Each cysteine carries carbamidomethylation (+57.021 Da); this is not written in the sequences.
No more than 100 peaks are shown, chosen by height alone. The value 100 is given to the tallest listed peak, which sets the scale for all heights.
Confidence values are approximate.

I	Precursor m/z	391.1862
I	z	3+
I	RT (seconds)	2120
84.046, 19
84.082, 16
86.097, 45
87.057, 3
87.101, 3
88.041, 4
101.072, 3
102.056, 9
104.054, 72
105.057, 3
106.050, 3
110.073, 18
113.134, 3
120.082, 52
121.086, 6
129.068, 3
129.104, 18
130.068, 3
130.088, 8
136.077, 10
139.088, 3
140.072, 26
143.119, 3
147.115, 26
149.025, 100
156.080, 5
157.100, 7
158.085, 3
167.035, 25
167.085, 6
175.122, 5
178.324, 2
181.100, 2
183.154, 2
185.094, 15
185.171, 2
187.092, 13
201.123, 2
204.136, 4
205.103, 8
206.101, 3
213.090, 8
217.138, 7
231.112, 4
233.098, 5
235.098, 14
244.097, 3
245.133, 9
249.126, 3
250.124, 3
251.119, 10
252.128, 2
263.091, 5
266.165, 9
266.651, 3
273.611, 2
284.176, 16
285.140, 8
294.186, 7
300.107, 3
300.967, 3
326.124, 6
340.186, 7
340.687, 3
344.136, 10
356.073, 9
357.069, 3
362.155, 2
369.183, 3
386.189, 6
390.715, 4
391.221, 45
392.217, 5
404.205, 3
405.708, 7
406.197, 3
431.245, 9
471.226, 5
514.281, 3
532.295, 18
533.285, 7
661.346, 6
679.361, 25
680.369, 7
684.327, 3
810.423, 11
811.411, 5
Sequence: ETMMFTFHK [high]
Molecular formula: C53H78N12O14S2
Mass error: +14.1 ppm
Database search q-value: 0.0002
From protein: Protein S100-A10 (S100A10, P60903)
Measured neutral mass: 1170.537 Da
Cleavage: one end was not made by the enzyme
Residues whose order the peaks leave open: E1-T2
Labelled peaks: {"84.046": "imm. E-H2O", "84.082": "imm. K-NH3", "102.056": "a1", "104.054": "imm. M", "105.057": "imm. M M+1", "110.073": "imm. H", "120.082": "imm. F", "121.086": "imm. F M+1", "129.104": "y1-H2O", "130.088": "y1-NH3", "147.115": "y1", "213.090": "b2-H2O", "266.165": "y2-H2O", "266.651": "y4^2", "284.176": "y2", "340.186": "y5^2", "340.687": "y5^2 M+1", "344.136": "b3-H2O", "386.189": "internal TFH", "405.708": "y6^2", "431.245": "y3", "471.226": "y7^2", "514.281": "y4-H2O", "532.295": "y4", "679.361": "y5", "680.369": "y5 M+1"}

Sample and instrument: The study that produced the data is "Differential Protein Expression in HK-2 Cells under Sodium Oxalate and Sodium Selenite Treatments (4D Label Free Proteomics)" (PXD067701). Sample: Homo sapiens. Experimental condition: strain: HK-2; material: cells. Cleaved with trypsin. MS instrument: Q Exactive | fragmentation: HCD.